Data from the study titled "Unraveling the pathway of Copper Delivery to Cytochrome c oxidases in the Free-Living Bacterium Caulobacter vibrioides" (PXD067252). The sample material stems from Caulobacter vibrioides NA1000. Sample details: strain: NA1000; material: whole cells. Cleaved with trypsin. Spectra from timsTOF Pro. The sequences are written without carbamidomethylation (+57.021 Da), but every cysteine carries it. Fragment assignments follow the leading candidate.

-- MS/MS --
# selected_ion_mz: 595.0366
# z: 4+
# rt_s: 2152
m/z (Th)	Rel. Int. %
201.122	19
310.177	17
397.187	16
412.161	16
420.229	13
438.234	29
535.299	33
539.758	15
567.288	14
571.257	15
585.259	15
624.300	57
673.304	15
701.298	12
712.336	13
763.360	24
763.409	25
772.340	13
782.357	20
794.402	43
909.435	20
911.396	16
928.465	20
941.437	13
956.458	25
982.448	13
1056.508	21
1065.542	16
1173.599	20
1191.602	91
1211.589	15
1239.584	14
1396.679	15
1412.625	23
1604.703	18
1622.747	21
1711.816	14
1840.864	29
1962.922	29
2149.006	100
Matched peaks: y2 (310.18), y3 (438.23), y4 (567.29), y5 (624.30), y7 (794.40), y8 (909.44), y9 (1056.51), y17 (1962.92), y18 (2149.01), b3-H2O (397.19), b6-H2O (782.36), b7-H2O (911.40), b8-H2O (982.45), b14-H2O (1622.75), a2 (201.12)
Likeliest peptide: EVWDRNEAIAHFDGIGEQYK (prob. 90%)
Modified residues: none
Chemical formula: C106H153N29O34
Calculated mass: 2376.1135 Da
Precursor mass error: +1.6 ppm
Share of listed intensity explained: 45%
Backbone bonds with an ion: 9 of 19
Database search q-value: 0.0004
Protein: Threonine--tRNA ligase (thrS, B8GZS7)
Protein positions: 142-161
Species: Caulobacter vibrioides
Order not fixed by the main ion series: E1-V2, D4-H11, G14-I15, Y19-K20